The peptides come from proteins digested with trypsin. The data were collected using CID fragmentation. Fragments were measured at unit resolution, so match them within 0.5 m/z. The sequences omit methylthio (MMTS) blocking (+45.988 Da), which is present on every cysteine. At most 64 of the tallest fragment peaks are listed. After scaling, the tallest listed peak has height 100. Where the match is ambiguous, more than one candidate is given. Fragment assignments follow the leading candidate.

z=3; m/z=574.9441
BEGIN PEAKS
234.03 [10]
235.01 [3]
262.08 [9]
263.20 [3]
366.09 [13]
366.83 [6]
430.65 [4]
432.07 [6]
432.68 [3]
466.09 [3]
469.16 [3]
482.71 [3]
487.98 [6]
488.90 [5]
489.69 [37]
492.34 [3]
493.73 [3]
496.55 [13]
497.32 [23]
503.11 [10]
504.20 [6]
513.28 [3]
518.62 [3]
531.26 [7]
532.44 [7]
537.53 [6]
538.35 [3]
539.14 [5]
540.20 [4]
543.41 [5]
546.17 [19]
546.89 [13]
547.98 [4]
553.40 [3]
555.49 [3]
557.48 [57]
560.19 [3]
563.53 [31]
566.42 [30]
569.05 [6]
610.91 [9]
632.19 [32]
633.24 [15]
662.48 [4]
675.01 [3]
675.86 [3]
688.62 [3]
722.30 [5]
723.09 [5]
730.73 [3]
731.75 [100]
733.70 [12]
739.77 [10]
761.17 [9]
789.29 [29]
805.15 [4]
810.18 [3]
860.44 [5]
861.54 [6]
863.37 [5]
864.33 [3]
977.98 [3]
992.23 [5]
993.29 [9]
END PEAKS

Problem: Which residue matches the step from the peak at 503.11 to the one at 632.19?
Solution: gap=129.08; residue=glutamate (E); residue mass=129.04

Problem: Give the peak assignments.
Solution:
y4: 503.11
y5 +E: 632.19
y6²⁺ +V: 366.09
y7 +E: 860.44
y7²⁺: 430.65
y13²⁺: 731.75
b2 +NF: 262.08
b8: 863.37
b9 +E: 992.23
b9²⁺: 496.55
b10²⁺ +V: 546.17
b11²⁺ +E: 610.91
b13²⁺ +EQ: 739.77
b14²⁺ +V: 789.29
a2: 234.03
y5 13C: 633.24
b8 13C: 864.33

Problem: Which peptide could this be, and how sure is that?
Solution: NFSKGEEAEVEEQVK
Estimated probability: 0.99
Not ruled out: n/a

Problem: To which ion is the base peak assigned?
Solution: It is y13²⁺ at m/z 731.75: the last 13 residues (SKGEEAEVEEQVK), charge 2+.

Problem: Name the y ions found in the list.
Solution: y4, y5, y6, y7 and y13.

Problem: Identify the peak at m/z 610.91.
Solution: m/z 610.91 is due to b11²⁺, that is, the first 11 residues (NFSKGEEAEVE), charge 2+.

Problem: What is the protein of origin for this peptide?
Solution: T-complex protein 1 subunit theta (cct-8, Q9N358, Caenorhabditis elegans), residues 267 to 281.